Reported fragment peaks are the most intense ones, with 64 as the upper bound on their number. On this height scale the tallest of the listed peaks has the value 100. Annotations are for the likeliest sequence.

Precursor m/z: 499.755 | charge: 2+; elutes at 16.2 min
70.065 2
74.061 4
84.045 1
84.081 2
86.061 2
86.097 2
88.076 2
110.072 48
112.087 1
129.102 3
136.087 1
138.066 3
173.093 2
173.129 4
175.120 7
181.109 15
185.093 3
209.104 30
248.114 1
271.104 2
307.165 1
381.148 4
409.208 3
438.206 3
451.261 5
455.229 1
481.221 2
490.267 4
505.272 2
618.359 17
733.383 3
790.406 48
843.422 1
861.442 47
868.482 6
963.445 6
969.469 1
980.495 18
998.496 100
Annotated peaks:
74.061,imm T
84.045,imm Q-NH3
86.097,imm L/I
110.072,imm H
112.087,imm R-NH3
175.120,y1
181.109,a2
209.104,b2
248.114,b3-H2O
381.148,b4
505.272,y4
618.359,y5
733.383,y6
790.406,y7
861.442,y8
998.496,prec
Suggested sequence: HAGDIQTTR
Probability correct: 99%
Modified residues: none; Elemental formula: C40H67N15O15; Calculated mass: 997.4941 Da; Matched intensity: 81%; Taxon: Homo sapiens; Order not fixed by the main ion series: Q6-T8

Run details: Sample species: Homo sapiens. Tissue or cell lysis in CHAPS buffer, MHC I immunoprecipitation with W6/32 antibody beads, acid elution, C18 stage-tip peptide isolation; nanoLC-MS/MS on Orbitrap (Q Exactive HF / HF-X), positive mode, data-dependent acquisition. Enzyme field: none; sample not digested.